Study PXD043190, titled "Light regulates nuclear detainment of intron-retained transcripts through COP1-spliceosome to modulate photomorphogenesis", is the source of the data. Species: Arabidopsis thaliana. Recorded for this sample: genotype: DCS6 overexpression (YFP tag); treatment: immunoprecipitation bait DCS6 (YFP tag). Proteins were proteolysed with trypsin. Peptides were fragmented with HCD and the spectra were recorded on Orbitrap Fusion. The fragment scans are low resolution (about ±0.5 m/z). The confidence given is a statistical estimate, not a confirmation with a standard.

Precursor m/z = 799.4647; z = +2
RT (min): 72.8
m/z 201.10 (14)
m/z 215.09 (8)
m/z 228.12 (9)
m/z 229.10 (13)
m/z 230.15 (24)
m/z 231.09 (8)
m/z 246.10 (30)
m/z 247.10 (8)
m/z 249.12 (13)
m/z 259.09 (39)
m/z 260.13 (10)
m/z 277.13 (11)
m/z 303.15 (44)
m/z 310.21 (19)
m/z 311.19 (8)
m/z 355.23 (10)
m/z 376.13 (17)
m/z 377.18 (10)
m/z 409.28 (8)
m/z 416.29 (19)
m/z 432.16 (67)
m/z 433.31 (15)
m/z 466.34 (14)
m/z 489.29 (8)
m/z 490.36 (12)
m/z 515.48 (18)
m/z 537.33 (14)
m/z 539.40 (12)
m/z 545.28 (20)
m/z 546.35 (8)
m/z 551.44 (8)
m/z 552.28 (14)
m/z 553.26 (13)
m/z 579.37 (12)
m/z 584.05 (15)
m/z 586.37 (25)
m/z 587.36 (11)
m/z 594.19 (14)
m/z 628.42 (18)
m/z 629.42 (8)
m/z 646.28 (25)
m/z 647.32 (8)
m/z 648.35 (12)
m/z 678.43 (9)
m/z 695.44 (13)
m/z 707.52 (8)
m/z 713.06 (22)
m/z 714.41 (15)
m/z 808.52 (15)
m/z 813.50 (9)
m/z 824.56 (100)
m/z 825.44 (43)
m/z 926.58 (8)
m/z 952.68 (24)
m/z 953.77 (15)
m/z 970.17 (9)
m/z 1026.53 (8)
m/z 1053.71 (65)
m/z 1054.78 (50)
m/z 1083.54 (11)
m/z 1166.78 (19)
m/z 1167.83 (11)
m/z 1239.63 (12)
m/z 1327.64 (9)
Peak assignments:
824.56 → y8
432.16 → b3
1053.71 → y10
1054.78 → y10+i
303.15 → b2
825.44 → y8+i
246.10 → y2
646.28 → b5
952.68 → y9
713.06 → y13^2
545.28 → b4
416.29 → y4
1166.78 → y11
628.42 → y6
515.48 → y5
953.77 → y9+i
433.31 → b3+i
584.05 → y11^2
229.10 → y2-NH3
1239.63 → b11
648.35 → y12^2
1167.83 → y11+i
1083.54 → b9
228.12 → y2-H2O
647.32 → b5+i
546.35 → b4+i
629.42 → y6+i
Interpretation: (+42.01)-MEEITKPVLVGIVK (confidence 99%)
Modifications: acetylation on the N-terminus | Elemental formula: C73H128N16O21S | Calculated mass: 1596.9161 Da | Intensity explained: 60% | Cleavages seen: 11 of 13